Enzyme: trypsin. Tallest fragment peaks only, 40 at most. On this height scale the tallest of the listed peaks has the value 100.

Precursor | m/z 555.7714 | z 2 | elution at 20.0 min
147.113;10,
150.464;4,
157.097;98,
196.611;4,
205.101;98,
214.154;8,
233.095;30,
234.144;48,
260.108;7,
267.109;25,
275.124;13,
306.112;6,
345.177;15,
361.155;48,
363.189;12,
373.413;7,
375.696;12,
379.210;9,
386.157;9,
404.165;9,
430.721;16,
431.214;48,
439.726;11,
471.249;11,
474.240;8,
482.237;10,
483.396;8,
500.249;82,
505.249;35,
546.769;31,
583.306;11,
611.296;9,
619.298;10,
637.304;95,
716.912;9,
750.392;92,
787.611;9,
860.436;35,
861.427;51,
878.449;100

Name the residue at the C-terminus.
K (lysine).

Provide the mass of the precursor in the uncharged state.
1109.528 Da, from (m/z − 1.00728) × 2.

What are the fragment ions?
147.113 y1 | 234.144 y2 | 363.189 y3 | 500.249 y4 | 637.304 y5 | 750.392 y6 | 375.696 y6^2 | 878.449 y7 | 439.726 y7^2 | 505.249 y8^2 | 233.095 b2 | 361.155 b3 | 474.240 b4 | 611.296 b5 | 345.177 y3-H2O | 482.237 y4-H2O | 619.298 y5-H2O | 860.436 y7-H2O | 861.427 y7-NH3 | 430.721 y7-H2O^2 | 431.214 y7-NH3^2 | 205.101 a2 | 583.306 a5 | 546.769 precursor-H2O^2 | 260.108 MQ internal | 267.109 HE internal | 275.124 HH internal | 379.210 QIH internal | 386.157 HHE-H2O internal | 404.165 HHE internal

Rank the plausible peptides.
TMQIHHESK
Match probability: 99%
Next best: none close

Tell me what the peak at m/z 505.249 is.
Identity of m/z 505.249: y8^2 - the last 8 residues (MQIHHESK), charge 2+.